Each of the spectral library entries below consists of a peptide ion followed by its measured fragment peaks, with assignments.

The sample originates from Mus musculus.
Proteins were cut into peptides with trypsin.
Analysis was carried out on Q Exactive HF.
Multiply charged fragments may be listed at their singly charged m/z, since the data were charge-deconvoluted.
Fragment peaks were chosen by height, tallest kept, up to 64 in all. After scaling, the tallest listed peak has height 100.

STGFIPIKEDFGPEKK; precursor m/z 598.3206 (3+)
[
(1774.935 6%)
(1705.914 1%) [y15]
(1604.869 47%) [y14]
(1547.852 5%) [y13]
(1400.778 18%) [y12]
(1382.766 1%) [y12-H2O]
(1287.694 100%) [y11]
(1269.684 5%) [y11-H2O]
(1190.640 3%) [y10]
(1141.589 5%)
(1077.557 16%) [y9]
(1013.496 3%)
(949.463 8%) [y8]
(931.450 2%) [y8-H2O]
(853.960 2%)
(820.420 4%) [y7]
(794.435 1%)
(787.398 1%)
(705.393 9%) [y6]
(583.309 4%) [int. PIKED]
(558.326 5%) [y5]
(501.305 2%) [y4]
(478.265 1%) [b9-H2O 2+]
(393.177 5%) [b4]
(365.182 6%) [a4]
(339.238 2%) [int. PIK]
(318.180 1%) [int. GFI]
(306.145 3%) [int. TGF]
(275.208 5%) [y2]
(246.109 3%) [b3]
(233.165 1%)
(228.098 6%) [b3-H2O]
(211.144 3%) [int. IP]
(205.097 5%) [int. GF]
(189.087 11%) [b2]
(183.149 6%) [int. IP-CO]
(177.102 3%) [int. GF-CO]
(171.076 4%) [b2-H2O]
(161.092 11%) [a2]
(147.113 3%) [y1]
(143.082 8%)
]
Confidence in the match: confident